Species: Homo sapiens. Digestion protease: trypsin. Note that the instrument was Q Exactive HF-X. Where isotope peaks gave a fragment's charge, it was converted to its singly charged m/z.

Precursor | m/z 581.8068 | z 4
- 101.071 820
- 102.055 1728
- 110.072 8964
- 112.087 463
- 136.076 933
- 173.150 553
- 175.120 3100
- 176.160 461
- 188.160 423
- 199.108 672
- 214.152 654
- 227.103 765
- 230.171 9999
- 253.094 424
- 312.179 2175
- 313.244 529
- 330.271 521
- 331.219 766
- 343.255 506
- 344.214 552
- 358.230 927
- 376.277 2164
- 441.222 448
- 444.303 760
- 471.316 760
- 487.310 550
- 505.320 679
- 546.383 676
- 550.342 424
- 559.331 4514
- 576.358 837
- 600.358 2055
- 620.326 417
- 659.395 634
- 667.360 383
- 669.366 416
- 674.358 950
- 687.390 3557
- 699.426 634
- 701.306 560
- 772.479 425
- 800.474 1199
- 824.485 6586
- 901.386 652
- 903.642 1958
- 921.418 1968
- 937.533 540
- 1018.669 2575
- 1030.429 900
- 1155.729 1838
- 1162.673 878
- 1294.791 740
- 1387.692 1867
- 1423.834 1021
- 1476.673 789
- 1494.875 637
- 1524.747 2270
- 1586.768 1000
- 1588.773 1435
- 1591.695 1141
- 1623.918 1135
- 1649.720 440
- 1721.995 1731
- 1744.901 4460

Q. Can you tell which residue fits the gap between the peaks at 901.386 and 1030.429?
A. The distance between the peaks is 129.043, which fits the residue mass of glutamate (E), 129.043.

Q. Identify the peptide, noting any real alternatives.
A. (+229.16)-TIDQIHK(+229.16)EAEMEEHR - almost certain, 99%

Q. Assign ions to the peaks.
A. immonium Q = 101.071, immonium E = 102.055, immonium H = 110.072, immonium R-NH3 = 112.087, y1 = 175.120, tag ion = 230.171, y2 = 312.179, b1 = 331.219, y3 = 441.222, b2 = 444.303, b3 = 559.331, a4 = 659.395, b4 = 687.390, y5 = 701.306, a5 = 772.479, b5 = 800.474, y7 = 901.386, b6 = 937.533, y8 = 1030.429, b7 = 1294.791, y9 = 1387.692, b8 = 1423.834, b9 = 1494.875, y10 = 1524.747, b10 = 1623.918